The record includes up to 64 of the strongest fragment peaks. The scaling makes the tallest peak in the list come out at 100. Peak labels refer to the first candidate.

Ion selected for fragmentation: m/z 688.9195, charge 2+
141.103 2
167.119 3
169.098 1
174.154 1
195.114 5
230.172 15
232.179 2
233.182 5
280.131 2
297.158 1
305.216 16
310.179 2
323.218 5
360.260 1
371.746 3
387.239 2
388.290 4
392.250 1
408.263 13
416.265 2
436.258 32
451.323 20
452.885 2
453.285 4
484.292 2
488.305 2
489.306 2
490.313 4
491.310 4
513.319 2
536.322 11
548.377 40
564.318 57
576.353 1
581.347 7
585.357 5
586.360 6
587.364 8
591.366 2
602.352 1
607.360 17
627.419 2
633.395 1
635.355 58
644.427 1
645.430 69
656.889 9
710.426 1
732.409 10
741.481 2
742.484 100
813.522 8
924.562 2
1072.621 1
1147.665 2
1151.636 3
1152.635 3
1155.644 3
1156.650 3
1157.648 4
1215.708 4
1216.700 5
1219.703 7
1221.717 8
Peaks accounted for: 451.32 (y1 +K[+304.2071]); 548.38 (y2 +P); 645.43 (y3 +P); 742.48 (y4 +P); 371.75 (y4++); 813.52 (y5 +A); 436.26 (b1 +[+304.2071]-M); 564.32 (b2 +Q); 635.36 (b3 +A); 732.41 (b4 +P); 627.42 (y3-H2O); 924.56 (y6-NH3); 408.26 (a1); 536.32 (a2); 607.36 (a3); 141.10 (int(AP-CO)); 167.12 (int(PP-CO)); 169.10 (int(AP)); 195.11 (int(PP)); 297.16 (int(QAP)); 305.22 (whole tag)
Likeliest peptide: [+304.2071]-MQAPPPK[+304.2071]
Match probability: 99%
PTMs: a TMTpro tag on the N-terminus and a TMTpro tag on K7; Elemental formula: C50[13C]14H107N11[15N]4O15S; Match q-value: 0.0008; Species: Mus musculus

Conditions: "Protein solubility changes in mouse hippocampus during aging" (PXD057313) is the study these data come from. The origin of the sample is Mus musculus. Sample conditions: run type: fraction series; material: hippocampus; fraction: 6. Proteolysis was carried out with trypsin. Note that the data were acquired on Orbitrap Exploris 480 with HCD fragmentation.